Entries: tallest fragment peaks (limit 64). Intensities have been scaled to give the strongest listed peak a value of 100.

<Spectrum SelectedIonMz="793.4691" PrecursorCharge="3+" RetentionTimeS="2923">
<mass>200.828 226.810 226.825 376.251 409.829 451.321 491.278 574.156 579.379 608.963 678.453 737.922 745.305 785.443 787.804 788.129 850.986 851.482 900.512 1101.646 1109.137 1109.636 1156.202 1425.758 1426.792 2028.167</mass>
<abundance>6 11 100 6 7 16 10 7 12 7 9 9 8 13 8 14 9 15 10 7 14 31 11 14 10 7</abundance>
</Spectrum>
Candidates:
1) [TMTpro]-ADHVQK[TMTpro]GEINVGAK[TMTpro]: 0.90
Calculated mass: 2377.3899 Da
Mass error: -1.9 ppm
Bond coverage: 5 of 13
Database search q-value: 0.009
Observed mass: 2377.385 Da
Order not fixed by the main ion series: H3-N10, G12-A13
Fragment annotation:
| m/z | ion |
|---|---|
| 376.251 | b1 |
| 451.321 | y1 |
| 491.278 | b2 |
| 579.379 | y3 |
| 678.453 | y4 |
| 785.443 | b9-NH3^2 |
| 787.804 | precursor-NH3^3 |
| 850.986 | b10^2 |
| 851.482 | b10^2 13C |
| 900.512 | b11^2 |

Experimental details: Peptides were generated by digestion with trypsin. The instrument was Orbitrap Fusion Lumos.